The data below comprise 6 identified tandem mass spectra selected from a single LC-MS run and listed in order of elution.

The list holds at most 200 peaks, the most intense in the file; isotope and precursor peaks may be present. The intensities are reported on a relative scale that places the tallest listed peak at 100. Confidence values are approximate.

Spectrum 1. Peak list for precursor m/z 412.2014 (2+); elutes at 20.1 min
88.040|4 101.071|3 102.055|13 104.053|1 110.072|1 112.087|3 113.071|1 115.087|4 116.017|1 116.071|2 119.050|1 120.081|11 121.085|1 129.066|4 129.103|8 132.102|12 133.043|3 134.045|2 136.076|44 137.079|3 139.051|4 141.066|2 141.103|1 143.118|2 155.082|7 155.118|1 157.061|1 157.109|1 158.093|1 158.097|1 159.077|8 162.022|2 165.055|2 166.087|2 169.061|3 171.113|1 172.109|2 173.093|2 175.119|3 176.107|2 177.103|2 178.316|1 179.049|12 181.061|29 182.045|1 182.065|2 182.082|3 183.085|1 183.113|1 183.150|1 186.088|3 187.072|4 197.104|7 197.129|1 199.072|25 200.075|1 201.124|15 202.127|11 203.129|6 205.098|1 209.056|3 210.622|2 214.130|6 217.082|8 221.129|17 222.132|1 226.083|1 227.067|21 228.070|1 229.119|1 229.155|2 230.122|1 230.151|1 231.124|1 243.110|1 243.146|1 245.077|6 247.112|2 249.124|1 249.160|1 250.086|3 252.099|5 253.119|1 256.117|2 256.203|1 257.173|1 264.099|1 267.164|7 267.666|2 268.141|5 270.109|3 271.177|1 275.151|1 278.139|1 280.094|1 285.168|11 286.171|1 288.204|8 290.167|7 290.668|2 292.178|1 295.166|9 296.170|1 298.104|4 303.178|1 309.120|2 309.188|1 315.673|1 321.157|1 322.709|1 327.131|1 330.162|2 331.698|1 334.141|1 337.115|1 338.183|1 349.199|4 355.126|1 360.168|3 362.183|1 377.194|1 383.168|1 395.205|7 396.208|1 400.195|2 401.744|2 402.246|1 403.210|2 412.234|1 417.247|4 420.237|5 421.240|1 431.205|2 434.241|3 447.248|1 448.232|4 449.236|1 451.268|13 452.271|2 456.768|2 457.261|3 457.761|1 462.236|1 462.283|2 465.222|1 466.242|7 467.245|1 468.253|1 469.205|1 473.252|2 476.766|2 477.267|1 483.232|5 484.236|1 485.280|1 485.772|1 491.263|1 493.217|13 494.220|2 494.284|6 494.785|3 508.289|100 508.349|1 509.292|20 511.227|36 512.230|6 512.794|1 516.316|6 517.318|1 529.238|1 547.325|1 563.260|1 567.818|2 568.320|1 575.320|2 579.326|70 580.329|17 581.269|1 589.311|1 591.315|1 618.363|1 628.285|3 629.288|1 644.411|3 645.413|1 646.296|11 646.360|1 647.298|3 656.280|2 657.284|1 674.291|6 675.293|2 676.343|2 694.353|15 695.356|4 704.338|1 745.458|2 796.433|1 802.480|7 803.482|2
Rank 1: EDAGRYL (99%)
Modified residues: none | Calculated mass: 822.3872 Da | Termini: one end was not made by the enzyme
Assigned peaks: 508.289 -> y4, 579.326 -> y5, 136.076 -> immonium Y, 511.227 -> b5-H2O, 227.067 -> b2-H2O, 509.292 -> y4 13C, 580.329 -> y5 13C, 694.353 -> y6, 102.055 -> a1, 451.268 -> y3, 132.102 -> y1, 285.168 -> internal-AGR, 295.166 -> y2, 159.077 -> internal-DA-CO, 217.082 -> a2, 290.167 -> y5^2+, 674.291 -> b6-H2O, 245.077 -> b2, 512.230 -> b5-H2O 13C, 214.130 -> internal-GR, 298.104 -> b3-H2O, 695.356 -> y6 13C, 88.040 -> immonium D, 129.066 -> internal-AG, 448.232 -> internal-AGRY, 187.072 -> internal-DA, 101.071 -> internal-AG-CO, 112.087 -> immonium R-NH3, 434.241 -> y3-NH3, 137.079 -> immonium Y 13C, 256.117 -> b5-H2O^2+, 676.343 -> y6-H2O, 452.271 -> y3 13C, 400.195 -> internal-DAGR, 290.668 -> y5^2+ 13C, 675.293 -> b6-H2O 13C, 228.070 -> b2-H2O 13C, 377.194 -> internal-GRY, 296.170 -> y2 13C, 355.126 -> b4-H2O, 529.238 -> b5, 491.263 -> y4-NH3, 286.171 -> internal-AGR 13C, 449.236 -> internal-AGRY 13C

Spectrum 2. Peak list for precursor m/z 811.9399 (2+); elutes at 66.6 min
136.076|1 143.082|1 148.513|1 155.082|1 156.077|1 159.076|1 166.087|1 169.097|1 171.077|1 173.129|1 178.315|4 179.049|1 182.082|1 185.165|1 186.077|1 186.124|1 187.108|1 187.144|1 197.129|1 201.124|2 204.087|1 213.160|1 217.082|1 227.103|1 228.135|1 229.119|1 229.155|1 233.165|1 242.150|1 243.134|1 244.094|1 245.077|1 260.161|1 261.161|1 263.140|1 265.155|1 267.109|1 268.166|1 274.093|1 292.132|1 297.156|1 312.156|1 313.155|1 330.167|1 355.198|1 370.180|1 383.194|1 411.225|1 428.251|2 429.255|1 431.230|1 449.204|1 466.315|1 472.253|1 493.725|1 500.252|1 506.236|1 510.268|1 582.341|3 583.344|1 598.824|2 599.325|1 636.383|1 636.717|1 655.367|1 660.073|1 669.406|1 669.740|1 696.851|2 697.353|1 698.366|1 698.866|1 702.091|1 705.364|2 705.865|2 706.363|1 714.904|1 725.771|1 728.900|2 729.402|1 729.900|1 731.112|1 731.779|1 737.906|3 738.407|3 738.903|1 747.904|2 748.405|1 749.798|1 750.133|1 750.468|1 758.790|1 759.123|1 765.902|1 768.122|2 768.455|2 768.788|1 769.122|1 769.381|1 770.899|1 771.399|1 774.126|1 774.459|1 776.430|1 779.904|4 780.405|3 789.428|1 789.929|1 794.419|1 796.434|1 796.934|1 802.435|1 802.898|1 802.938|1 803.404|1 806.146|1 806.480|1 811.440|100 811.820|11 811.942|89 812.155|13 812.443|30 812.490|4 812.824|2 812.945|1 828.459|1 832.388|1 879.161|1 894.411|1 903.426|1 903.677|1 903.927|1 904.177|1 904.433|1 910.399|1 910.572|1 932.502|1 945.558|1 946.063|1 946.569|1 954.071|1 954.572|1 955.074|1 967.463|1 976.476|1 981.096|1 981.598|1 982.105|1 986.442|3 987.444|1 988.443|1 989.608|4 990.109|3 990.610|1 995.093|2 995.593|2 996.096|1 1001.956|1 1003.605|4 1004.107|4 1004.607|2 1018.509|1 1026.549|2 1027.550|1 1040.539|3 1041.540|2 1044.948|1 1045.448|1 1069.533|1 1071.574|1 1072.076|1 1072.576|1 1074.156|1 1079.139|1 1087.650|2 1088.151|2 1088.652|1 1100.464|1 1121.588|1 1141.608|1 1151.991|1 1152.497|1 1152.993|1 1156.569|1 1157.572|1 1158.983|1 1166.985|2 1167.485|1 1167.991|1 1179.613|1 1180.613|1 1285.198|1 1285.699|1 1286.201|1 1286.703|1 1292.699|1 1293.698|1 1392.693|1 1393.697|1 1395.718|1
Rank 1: LVPRSSTSPDRIFF as its M+1 isotope (99%)
Modified residues: none | Calculated mass: 1620.8624 Da | Protein match: Alpha-1B-glycoprotein (A1BG, P04217) | Location: 251-264
Assigned peaks: 811.440 -> parent^2+, 811.942 -> parent^2+ 13C, 812.443 -> parent^2+ 13C2, 582.341 -> y4, 1040.539 -> b10, 705.364 -> y12^2+, 696.851 -> y12-NH3^2+, 705.865 -> y12^2+ 13C, 598.824 -> b11^2+, 1041.540 -> b10 13C, 728.900 -> b13^2+, 1392.693 -> y12-NH3, 697.353 -> y12-NH3^2+ 13C, 185.165 -> a2, 802.435 -> parent-H2O^2+, 1156.569 -> y10, 599.325 -> b11^2+ 13C, 583.344 -> y4 13C, 1179.613 -> b11-NH3, 166.087 -> y1, 1393.697 -> y12-NH3 13C, 1157.572 -> y10 13C, 729.402 -> b13^2+ 13C, 313.155 -> y2, 1293.698 -> b12-NH3 13C, 802.938 -> parent-H2O^2+ 13C, 1292.699 -> b12-NH3, 213.160 -> b2, 828.459 -> b8, 466.315 -> b4, 655.367 -> b12^2+, 812.945 -> parent^2+ 13C3, 729.900 -> b13^2+ 13C2, 794.419 -> y6, 706.363 -> y12^2+ 13C2, 1180.613 -> b11-NH3 13C, 1069.533 -> y9

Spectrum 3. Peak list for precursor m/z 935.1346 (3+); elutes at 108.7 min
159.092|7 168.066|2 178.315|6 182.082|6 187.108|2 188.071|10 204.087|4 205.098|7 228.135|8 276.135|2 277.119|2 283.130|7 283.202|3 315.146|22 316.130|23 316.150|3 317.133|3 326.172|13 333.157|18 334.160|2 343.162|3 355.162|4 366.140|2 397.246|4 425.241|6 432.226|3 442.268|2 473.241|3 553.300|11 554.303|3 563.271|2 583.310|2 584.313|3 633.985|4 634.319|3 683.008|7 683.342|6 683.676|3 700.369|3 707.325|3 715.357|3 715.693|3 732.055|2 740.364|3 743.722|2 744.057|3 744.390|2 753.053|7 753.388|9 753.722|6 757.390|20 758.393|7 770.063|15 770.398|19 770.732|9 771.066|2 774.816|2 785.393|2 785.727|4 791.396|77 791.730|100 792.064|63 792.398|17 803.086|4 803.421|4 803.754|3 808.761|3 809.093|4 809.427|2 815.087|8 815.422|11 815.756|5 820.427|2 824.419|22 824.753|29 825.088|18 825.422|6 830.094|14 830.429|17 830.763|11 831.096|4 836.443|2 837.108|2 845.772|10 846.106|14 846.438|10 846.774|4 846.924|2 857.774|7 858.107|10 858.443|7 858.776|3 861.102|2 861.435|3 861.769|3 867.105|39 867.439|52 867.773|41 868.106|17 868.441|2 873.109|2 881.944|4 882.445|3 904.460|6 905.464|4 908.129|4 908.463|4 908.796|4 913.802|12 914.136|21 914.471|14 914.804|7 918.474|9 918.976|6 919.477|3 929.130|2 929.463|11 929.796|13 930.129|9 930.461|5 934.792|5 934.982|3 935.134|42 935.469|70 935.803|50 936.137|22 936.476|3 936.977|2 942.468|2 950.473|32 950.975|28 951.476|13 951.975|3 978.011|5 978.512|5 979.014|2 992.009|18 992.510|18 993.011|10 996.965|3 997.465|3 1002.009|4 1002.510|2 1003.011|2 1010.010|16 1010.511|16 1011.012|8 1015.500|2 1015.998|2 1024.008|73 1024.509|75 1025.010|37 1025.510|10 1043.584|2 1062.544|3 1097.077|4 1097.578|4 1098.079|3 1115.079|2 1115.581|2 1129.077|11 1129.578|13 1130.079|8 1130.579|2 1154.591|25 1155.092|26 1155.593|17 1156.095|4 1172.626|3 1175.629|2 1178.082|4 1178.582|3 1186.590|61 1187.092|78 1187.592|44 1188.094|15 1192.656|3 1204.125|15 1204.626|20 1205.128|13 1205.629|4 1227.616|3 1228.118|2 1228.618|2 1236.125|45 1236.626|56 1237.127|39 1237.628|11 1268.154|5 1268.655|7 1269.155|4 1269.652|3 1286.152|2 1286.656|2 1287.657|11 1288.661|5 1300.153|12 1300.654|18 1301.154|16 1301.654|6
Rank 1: SSTAITRQVVEN(deam)M(ox)TRAHFPLDVQW (90%)
Modified residues: deamidation on N12 and oxidation on M13 | Calculated mass: 2802.3759 Da | Protein match: Lysosomal alpha-glucosidase (GAA, P10253) | Location: 379-402
Assigned peaks: 1187.092 -> b21^2+ 13C, 1024.509 -> b18^2+ 13C, 1024.008 -> b18^2+, 935.469 -> parent^3+ 13C, 1186.590 -> b21^2+, 1236.626 -> b22^2+ 13C, 935.803 -> parent^3+ 13C2, 1236.125 -> b22^2+, 1187.592 -> b21^2+ 13C2, 935.134 -> parent^3+, 1237.127 -> b22^2+ 13C2, 1025.010 -> b18^2+ 13C2, 950.473 -> b17^2+, 950.975 -> b17^2+ 13C, 316.130 -> y2-NH3, 315.146 -> y2-H2O, 936.137 -> parent^3+ 13C3, 914.136 -> parent-CH4SO^3+ 13C, 757.390 -> y6, 1300.654 -> b23^2+ 13C, 333.157 -> y2, 1301.154 -> b23^2+ 13C2, 1188.094 -> b21^2+ 13C3, 914.471 -> parent-CH4SO^3+ 13C2, 929.796 -> parent-NH3^3+ 13C, 326.172 -> internal-PLD, 951.476 -> b17^2+ 13C2, 1129.578 -> b20^2+ 13C, 913.802 -> parent-CH4SO^3+, 1300.153 -> b23^2+, 1237.628 -> b22^2+ 13C3, 929.463 -> parent-NH3^3+, 553.300 -> internal-PLDVQ, 1287.657 -> b12, 1129.077 -> b20^2+, 1025.510 -> b18^2+ 13C3, 930.129 -> parent-NH3^3+ 13C2, 228.135 -> internal-QV, 1130.079 -> b20^2+ 13C2, 758.393 -> y6 13C, 205.098 -> y1, 914.804 -> parent-CH4SO^3+ 13C3, 159.092 -> immonium W, 904.460 -> y7, 1301.654 -> b23^2+ 13C3, 425.241 -> internal-PLDV, 1288.661 -> b12 13C, 930.461 -> parent-NH3^3+ 13C3, 881.944 -> b16^2+, 1178.082 -> b21-NH3^2+, 905.464 -> y7 13C, 1178.582 -> b21-NH3^2+ 13C, 316.150 -> y2-H2O 13C, 432.226 -> y3, 343.162 -> internal-DVQ, 1227.616 -> b22-NH3^2+, 882.445 -> b16^2+ 13C, 1172.626 -> b11, 700.369 -> b7-NH3, 554.303 -> internal-PLDVQ 13C, 317.133 -> y2-NH3 13C, 473.241 -> internal-FPLD, 740.364 -> y6-NH3, 951.975 -> b17^2+ 13C3, 334.160 -> y2 13C, 1015.500 -> b18-NH3^2+, 1130.579 -> b20^2+ 13C3, 929.130 -> parent-H2O^3+, 1228.618 -> b22-NH3^2+ 13C2, 1043.584 -> b10, 1228.118 -> b22-NH3^2+ 13C, 1015.998 -> b18-NH3^2+ 13C

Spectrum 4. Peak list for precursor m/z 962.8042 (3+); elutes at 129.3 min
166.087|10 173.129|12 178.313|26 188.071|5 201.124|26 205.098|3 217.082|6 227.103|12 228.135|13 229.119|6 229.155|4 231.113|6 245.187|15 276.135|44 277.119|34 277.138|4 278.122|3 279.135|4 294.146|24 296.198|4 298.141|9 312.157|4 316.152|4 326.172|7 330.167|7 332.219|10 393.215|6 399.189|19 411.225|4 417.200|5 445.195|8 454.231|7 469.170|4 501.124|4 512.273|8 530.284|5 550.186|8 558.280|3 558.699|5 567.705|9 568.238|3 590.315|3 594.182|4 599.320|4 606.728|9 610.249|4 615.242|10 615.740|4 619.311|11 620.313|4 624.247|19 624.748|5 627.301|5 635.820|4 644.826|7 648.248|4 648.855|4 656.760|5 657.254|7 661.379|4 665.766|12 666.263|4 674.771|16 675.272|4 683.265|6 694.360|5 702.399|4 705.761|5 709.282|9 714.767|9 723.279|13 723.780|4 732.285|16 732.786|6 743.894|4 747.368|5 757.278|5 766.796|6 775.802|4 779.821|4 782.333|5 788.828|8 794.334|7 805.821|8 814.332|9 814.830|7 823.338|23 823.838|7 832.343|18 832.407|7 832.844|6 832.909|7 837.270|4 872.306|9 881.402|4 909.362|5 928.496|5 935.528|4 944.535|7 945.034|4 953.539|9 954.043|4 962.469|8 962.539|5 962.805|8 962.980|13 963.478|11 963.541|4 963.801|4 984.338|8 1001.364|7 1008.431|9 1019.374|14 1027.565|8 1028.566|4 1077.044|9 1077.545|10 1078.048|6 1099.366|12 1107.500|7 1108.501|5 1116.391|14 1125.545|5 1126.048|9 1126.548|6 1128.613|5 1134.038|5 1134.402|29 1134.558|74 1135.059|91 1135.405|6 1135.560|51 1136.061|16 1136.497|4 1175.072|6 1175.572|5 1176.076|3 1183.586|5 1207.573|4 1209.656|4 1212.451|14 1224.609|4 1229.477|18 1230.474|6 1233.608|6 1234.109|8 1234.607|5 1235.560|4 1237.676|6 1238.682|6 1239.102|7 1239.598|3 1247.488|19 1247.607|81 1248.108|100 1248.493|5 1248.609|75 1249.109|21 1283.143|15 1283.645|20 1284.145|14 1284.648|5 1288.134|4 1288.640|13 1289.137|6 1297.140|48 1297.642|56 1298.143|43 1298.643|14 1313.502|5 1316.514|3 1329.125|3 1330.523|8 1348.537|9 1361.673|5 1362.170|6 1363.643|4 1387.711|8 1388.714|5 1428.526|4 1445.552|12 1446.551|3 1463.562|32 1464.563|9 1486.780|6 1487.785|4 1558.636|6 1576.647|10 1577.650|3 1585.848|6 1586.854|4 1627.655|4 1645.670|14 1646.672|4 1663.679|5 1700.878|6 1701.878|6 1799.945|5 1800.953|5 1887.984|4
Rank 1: LMISRTPEVTC(cam)VVVDVSHEDPEVQF (99%)
Modified residues: carbamidomethylation on C11 | Calculated mass: 2885.3939 Da | Termini: one end was not made by the enzyme
Assigned peaks: 1248.108 -> b22^2+ 13C, 1135.059 -> b20^2+ 13C, 1247.607 -> b22^2+, 1248.609 -> b22^2+ 13C2, 1134.558 -> b20^2+, 1297.642 -> b23^2+ 13C, 1135.560 -> b20^2+ 13C2, 1297.140 -> b23^2+, 276.135 -> y2-H2O, 1298.143 -> b23^2+ 13C2, 277.119 -> y2-NH3, 294.146 -> y2, 1249.109 -> b22^2+ 13C3, 1136.061 -> b20^2+ 13C3, 1298.643 -> b23^2+ 13C3, 1288.640 -> b11, 619.311 -> y5, 1077.545 -> b19^2+ 13C, 166.087 -> y1, 1126.048 -> b20-NH3^2+, 1077.044 -> b19^2+, 1387.711 -> b12, 1027.565 -> b9, 962.805 -> parent^3+, 330.167 -> internal-EVT, 326.172 -> internal-PEV, 1239.102 -> b22-NH3^2+, 454.231 -> internal-PEVQ, 644.826 -> b11^2+, 1486.780 -> b13, 393.215 -> y3, 1585.848 -> b14, 1700.878 -> b15, 1701.878 -> b15 13C, 1078.048 -> b19^2+ 13C2, 1126.548 -> b20-NH3^2+ 13C, 1125.545 -> b20-H2O^2+, 1799.945 -> b16, 1388.714 -> b12 13C, 928.496 -> b8, 694.360 -> b12^2+, 1800.953 -> b16 13C, 1128.613 -> b10, 635.820 -> b11-H2O^2+, 743.894 -> b13^2+, 1288.134 -> b23-H2O^2+, 469.170 -> internal-SHED, 277.138 -> y2-H2O 13C, 1487.785 -> b13 13C, 702.399 -> b6, 1586.854 -> b14 13C, 1028.566 -> b9 13C, 620.313 -> y5 13C, 312.157 -> internal-EVT-H2O, 278.122 -> y2-NH3 13C, 1239.598 -> b22-NH3^2+ 13C

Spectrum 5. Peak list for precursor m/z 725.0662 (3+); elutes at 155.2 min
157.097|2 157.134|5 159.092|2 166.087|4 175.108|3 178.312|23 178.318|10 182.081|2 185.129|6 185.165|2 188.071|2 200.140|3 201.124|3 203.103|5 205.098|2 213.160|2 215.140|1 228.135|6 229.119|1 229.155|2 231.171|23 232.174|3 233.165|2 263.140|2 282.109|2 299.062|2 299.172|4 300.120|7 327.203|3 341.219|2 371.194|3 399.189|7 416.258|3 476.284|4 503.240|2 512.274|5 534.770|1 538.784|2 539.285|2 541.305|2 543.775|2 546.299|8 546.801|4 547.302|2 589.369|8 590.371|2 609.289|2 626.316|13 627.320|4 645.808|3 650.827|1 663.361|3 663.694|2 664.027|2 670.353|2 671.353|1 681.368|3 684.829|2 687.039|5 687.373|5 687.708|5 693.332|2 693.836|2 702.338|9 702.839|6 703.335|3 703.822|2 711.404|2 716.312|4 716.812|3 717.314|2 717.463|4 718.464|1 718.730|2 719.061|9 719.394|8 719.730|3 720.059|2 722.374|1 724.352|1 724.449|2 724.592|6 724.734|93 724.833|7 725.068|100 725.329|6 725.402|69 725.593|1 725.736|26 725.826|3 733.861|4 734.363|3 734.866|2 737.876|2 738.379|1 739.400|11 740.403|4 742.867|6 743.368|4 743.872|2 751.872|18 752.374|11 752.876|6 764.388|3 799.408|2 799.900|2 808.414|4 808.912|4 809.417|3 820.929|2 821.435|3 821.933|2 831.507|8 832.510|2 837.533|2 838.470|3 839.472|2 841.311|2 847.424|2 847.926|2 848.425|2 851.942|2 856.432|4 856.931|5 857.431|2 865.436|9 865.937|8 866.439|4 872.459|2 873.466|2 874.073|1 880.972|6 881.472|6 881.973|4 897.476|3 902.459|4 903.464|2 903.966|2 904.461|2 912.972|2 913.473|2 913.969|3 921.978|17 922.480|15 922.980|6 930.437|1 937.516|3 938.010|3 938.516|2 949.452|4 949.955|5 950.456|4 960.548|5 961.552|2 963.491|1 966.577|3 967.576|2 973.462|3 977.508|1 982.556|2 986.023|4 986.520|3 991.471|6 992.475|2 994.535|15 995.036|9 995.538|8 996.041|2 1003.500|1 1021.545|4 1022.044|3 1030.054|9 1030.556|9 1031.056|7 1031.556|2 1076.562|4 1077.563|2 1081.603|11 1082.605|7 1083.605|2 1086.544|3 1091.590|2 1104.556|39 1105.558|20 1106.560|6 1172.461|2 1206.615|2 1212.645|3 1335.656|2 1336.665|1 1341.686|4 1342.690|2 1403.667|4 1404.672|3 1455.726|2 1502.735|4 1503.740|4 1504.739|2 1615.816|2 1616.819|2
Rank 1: TTSTIDRESLPSDVINLVVL as its M+1 isotope (90%)
Modified residues: none | Calculated mass: 2171.1685 Da | Protein match: Protocadherin Fat 4 (FAT4, Q6V0I7) | Location: 92-111
Assigned peaks: 725.068 -> parent^3+ 13C, 724.734 -> parent^3+, 725.402 -> parent^3+ 13C2, 1104.556 -> b10, 725.736 -> parent^3+ 13C3, 231.171 -> y2, 1105.558 -> b10 13C, 751.872 -> b14^2+, 921.978 -> b17^2+, 922.480 -> b17^2+ 13C, 626.316 -> internal-PSDVIN, 752.374 -> b14^2+ 13C, 719.061 -> parent-NH3^3+, 865.436 -> b16^2+, 702.338 -> b13^2+, 719.394 -> parent-NH3^3+ 13C, 865.937 -> b16^2+ 13C, 300.120 -> internal-PSD, 399.189 -> internal-PSDV, 1106.560 -> b10 13C2, 752.876 -> b14^2+ 13C2, 702.839 -> b13^2+ 13C, 742.867 -> b14-H2O^2+, 922.980 -> b17^2+ 13C2, 991.471 -> b9, 203.103 -> b2, 512.274 -> internal-PSDVI, 856.931 -> b16-H2O^2+ 13C, 1503.740 -> b14 13C, 808.414 -> b15^2+, 1502.735 -> b14, 856.432 -> b16-H2O^2+, 808.912 -> b15^2+ 13C, 743.368 -> b14-H2O^2+ 13C, 866.439 -> b16^2+ 13C2, 1403.667 -> b13, 1076.562 -> a10, 627.320 -> internal-PSDVIN 13C, 1086.544 -> b10-H2O, 719.730 -> parent-NH3^3+ 13C2, 809.417 -> b15^2+ 13C2, 327.203 -> internal-VIN, 1404.672 -> b13 13C, 175.108 -> a2, 232.174 -> y2 13C, 913.969 -> b17-H2O^2+ 13C2, 973.462 -> b9-H2O, 703.335 -> b13^2+ 13C2, 718.730 -> parent-H2O^3+, 912.972 -> b17-H2O^2+, 1077.563 -> a10 13C, 799.408 -> b15-H2O^2+, 857.431 -> b16-H2O^2+ 13C2, 913.473 -> b17-H2O^2+ 13C, 992.475 -> b9 13C, 1504.739 -> b14 13C2, 543.775 -> b10-H2O^2+, 720.059 -> parent-NH3^3+ 13C3, 693.332 -> b13-H2O^2+, 213.160 -> y2-H2O, 1615.816 -> b15, 282.109 -> internal-PSD-H2O, 743.872 -> b14-H2O^2+ 13C2, 341.219 -> internal-INL, 693.836 -> b13-H2O^2+ 13C, 1616.819 -> b15 13C
Looks chimeric with: IANIGRLVEDMENKIRSTL, 3+, precursor 724.73. Ions: 185.129 -> b2, 299.172 -> b3, 476.284 -> y4, 589.369 -> y5, 717.463 -> y6, 831.507 -> y7, 837.533 -> b8, 960.548 -> y8, 966.577 -> b9, 1081.603 -> b10, 1091.590 -> y9, 1206.615 -> y10, 1212.645 -> b11, 1335.656 -> y11, 1341.686 -> b12, 1455.726 -> b13

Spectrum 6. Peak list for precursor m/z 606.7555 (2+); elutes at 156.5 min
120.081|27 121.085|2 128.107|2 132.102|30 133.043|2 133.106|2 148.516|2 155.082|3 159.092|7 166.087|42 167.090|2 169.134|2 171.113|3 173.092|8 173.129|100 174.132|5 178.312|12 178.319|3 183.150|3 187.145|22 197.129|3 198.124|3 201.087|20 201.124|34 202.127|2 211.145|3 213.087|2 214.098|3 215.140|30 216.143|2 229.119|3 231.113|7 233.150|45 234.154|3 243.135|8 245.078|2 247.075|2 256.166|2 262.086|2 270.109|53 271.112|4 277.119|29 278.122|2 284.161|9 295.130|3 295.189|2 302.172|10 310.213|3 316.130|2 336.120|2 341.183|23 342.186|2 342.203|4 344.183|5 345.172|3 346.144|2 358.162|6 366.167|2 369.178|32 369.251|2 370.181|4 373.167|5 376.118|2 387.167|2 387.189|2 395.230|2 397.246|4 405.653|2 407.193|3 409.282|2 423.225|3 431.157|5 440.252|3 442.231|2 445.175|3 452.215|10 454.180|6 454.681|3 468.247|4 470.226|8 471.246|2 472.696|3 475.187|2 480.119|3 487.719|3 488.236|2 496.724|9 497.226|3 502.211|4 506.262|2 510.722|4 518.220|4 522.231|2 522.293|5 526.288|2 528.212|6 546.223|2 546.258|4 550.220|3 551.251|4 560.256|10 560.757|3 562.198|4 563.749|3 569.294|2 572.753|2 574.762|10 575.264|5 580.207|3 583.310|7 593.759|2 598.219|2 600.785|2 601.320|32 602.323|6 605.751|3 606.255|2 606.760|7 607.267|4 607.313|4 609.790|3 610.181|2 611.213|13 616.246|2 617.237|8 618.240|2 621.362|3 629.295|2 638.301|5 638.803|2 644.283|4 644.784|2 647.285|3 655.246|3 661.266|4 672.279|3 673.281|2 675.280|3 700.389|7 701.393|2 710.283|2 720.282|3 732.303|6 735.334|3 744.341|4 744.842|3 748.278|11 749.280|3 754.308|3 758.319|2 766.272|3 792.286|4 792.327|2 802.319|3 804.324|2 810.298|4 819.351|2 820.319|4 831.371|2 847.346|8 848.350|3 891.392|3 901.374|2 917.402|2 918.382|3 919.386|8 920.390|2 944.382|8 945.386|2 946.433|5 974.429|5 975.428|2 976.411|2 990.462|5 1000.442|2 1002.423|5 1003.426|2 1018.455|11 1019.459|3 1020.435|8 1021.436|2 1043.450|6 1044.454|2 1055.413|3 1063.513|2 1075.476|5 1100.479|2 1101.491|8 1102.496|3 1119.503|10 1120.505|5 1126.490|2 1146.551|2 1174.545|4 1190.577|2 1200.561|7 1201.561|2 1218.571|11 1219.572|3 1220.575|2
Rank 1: WWEDMVAEF (95%)
Modified residues: none | Calculated mass: 1211.4957 Da | Protein match: Lysosomal alpha-glucosidase (GAA, P10253) | Location: 498-506 | Termini: one end was not made by the enzyme
Assigned peaks: 166.087 -> y1, 277.119 -> y2-H2O, 120.081 -> immonium F, 748.278 -> b5, 847.346 -> b6, 617.237 -> b4, 606.760 -> parent^2+, 159.092 -> immonium W, 373.167 -> b2, 607.267 -> parent^2+ 13C, 502.211 -> b3, 345.172 -> a2, 720.282 -> a5, 848.350 -> b6 13C, 749.280 -> b5 13C, 295.130 -> y2, 918.382 -> b7, 167.090 -> y1 13C, 819.351 -> a6, 278.122 -> y2-H2O 13C, 618.240 -> b4 13C, 121.085 -> immonium F 13C, 366.167 -> y3

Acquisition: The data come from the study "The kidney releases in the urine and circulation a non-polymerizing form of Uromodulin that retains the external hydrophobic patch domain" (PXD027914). organism=Homo sapiens. Experimental condition: method: Orbitrap Fusion Lumos, chymotrypsin digest, EThcD. Proteolysis: chymotrypsin. Ion dissociation was performed by HCD.